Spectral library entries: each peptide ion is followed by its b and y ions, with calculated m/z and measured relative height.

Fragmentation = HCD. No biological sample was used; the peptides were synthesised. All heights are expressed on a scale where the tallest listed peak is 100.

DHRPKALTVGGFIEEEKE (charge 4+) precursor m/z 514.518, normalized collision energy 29
148.060	40	y1
253.093	4	b2
276.155	13	y2
332.145	2	y5(2+)
388.687	11	y6(2+)
405.198	11	y3
409.194	8	b3
460.259	3	b8(2+)
464.930	2	b13(3+)
507.944	5	b14(3+)
509.793	9	b9(2+)
534.241	17	y4
538.304	4	b10(2+)
566.815	47	b11(2+)
640.349	100	b12(2+)
647.346	2	y17(3+)
663.283	54	y5
696.891	16	b13(2+)
761.412	4	b14(2+)
776.367	11	y6

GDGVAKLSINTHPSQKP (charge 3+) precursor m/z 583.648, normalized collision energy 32
116.071	100	y1
173.056	7	b2
230.077	15	b3
244.166	8	y2
278.658	2	y5(2+)
329.146	9	b4
347.188	6	y6(2+)
400.183	8	b5
459.256	4	y4
511.275	4	y9(2+)
528.278	3	b6
554.791	5	y10(2+)
556.309	34	y5
597.317	7	b12(2+)
611.333	8	y11(2+)
641.362	10	b7
675.380	7	y12(2+)
689.360	8	b14(2+)
693.368	4	y6
710.899	12	y13(2+)
728.394	7	b8
753.389	18	b15(2+)
788.944	4	y15(2+)
794.416	3	y7
817.436	37	b16(2+)
841.478	3	b9
908.458	4	y8
955.521	5	b10
1021.543	5	y9
1056.568	11	b11
1108.575	3	y10
1193.627	10	b12

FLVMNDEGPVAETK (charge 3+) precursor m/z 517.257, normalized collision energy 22
261.160	84	b2
322.684	100	y6(2+)
351.195	33	y7(2+)
360.228	38	b3
448.240	33	y4
491.269	20	b4
547.309	10	y5
605.312	9	b5
644.361	24	y6
645.306	19	y12(2+)
701.383	70	y7
720.339	68	b6
906.403	21	b8

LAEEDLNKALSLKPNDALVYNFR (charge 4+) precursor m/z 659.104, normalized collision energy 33
175.119	20	y1
185.128	63	b2
300.150	4	y4(2+)
314.171	10	b3
322.187	8	y2
349.685	3	y5(2+)
436.230	29	y3
443.214	5	b4
558.241	6	b5
584.644	4	b16(3+)
599.294	100	y4
604.807	33	y10(2+)
668.854	15	y11(2+)
671.325	4	b6
698.362	82	y5
725.396	8	y12(2+)
731.067	11	y19(3+)
768.912	18	y13(2+)
774.081	14	y20(3+)
811.446	54	y6
817.096	48	y21(3+)
820.432	7	b22(3+)
825.454	20	y14(2+)
840.775	50	y22(3+)
860.973	21	y15(2+)
876.462	10	b16(2+)
882.483	18	y7
911.981	10	b17(2+)
913.463	13	b8
925.020	10	y16(2+)
982.042	7	y17(2+)
984.500	12	b9
997.510	7	y8
1097.584	8	b10
1111.553	9	y9
1160.618	5	y20(2+)
1208.606	64	y10

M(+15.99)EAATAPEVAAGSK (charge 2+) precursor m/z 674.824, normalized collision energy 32
147.113	78	y1
277.085	88	b2
348.122	56	b3
362.203	22	y4
433.241	14	y5
758.404	100	y8
829.441	58	y9
930.489	29	y10
1001.526	76	y11
1072.563	25	y12
1201.606	18	y13

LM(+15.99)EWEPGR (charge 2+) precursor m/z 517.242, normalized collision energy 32
175.119	8	y1
232.140	3	y2
261.127	31	b2
322.661	1	y5(2+)
329.193	78	y3
387.182	1	y6(2+)
390.169	14	b3
458.236	27	y4
460.700	9	y7(2+)
576.249	2	b4
644.315	55	y5
705.291	1	b5
773.358	100	y6
920.393	9	y7

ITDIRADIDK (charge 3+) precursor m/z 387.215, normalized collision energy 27
147.113	27	y1
215.139	6	b2
262.140	17	y2
330.166	1	b3
359.198	1	y6(2+)
375.224	15	y3
393.211	1	b7(2+)
415.740	89	y7(2+)
443.250	1	b4
449.753	1	b8(2+)
473.254	35	y8(2+)
490.251	1	y4
523.777	100	y9(2+)
561.288	1	y5
717.389	1	y6
785.415	4	b7
830.473	1	y7
945.500	1	y8

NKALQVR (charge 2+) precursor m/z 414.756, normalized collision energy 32
175.119	23	y1
243.145	6	b2
314.182	10	b3
357.735	11	y6(2+)
402.246	10	y3
515.330	38	y4
586.367	100	y5
714.462	6	y6

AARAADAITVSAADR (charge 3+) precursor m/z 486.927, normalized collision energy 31
143.081	2	b2
175.119	18	y1
260.130	1	y5(2+)
278.646	1	b6(2+)
290.146	3	y2
299.183	1	b3
309.664	2	y6(2+)
314.164	5	b7(2+)
360.188	1	y7(2+)
361.183	12	y3
370.220	1	b4
370.706	2	b8(2+)
416.730	1	y8(2+)
421.230	13	b9(2+)
432.220	24	y4
441.257	2	b5
514.280	1	b11(2+)
519.252	100	y5
556.284	22	b6
618.321	38	y6
627.321	59	b7
719.368	50	y7
740.405	26	b8
832.452	3	y8
841.453	12	b9
940.521	1	b10

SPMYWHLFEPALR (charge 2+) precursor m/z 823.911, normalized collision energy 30
175.119	17	y1
185.092	10	b2
316.133	22	b3
456.293	58	y4
479.196	33	b4
491.777	26	y8(2+)
584.817	13	y9(2+)
585.336	19	y5
665.275	17	b5
666.348	17	y10(2+)
680.313	2	b11(2+)
731.869	12	y11(2+)
732.404	63	y6
780.395	20	y12(2+)
802.334	18	b6
845.488	66	y7
915.418	17	b7
982.547	100	y8
1062.487	5	b8
1168.626	51	y9
1191.529	12	b9
1331.690	21	y10
1462.730	8	y11

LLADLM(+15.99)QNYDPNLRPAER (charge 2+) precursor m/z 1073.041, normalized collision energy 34
175.119	16	y1
227.175	10	b2
413.239	14	b4
472.251	25	y4
526.324	4	b5
628.353	2	y5
672.836	3	y11(2+)
673.359	3	b6
736.866	3	y12(2+)
866.925	6	y14(2+)
952.532	100	y8
1193.551	5	b10

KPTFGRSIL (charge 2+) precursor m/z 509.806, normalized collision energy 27
132.102	2	y1
226.155	21	b2
327.203	1	b3
387.716	2	b7(2+)
397.232	2	y7(2+)
444.259	15	b8(2+)
445.758	50	y8(2+)
474.271	1	b4
545.341	9	y5
692.409	18	y6
793.457	44	y7
887.510	1	b8
890.509	100	y8

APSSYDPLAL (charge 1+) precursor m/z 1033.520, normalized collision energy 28
169.097	5	b2
203.139	2	y2
256.129	6	b3
316.223	2	y3
343.161	5	b4
413.276	45	y4
506.225	7	b5
528.303	10	y5
621.251	100	b6
691.366	2	y6
718.304	3	b7
778.398	1	y7
831.388	36	b8
865.430	1	y8
902.425	37	b9
962.483	6	y9

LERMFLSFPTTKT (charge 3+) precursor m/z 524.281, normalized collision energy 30
120.066	8	y1
243.134	1	b2
248.160	14	y2
265.641	4	b4(2+)
274.158	77	y5(2+)
339.176	4	b5(2+)
347.692	9	y6(2+)
349.208	13	y3
395.718	2	b6(2+)
399.235	4	b3
439.234	5	b7(2+)
447.750	1	y8(2+)
450.256	17	y4
512.768	1	b8(2+)
530.276	5	b4
547.309	100	y5
662.342	1	b11(2+)
664.855	1	y11(2+)
677.344	25	b5
694.377	9	y6
729.376	2	y12(2+)
781.409	12	y7
790.428	14	b6
877.460	35	b7
1024.528	14	b8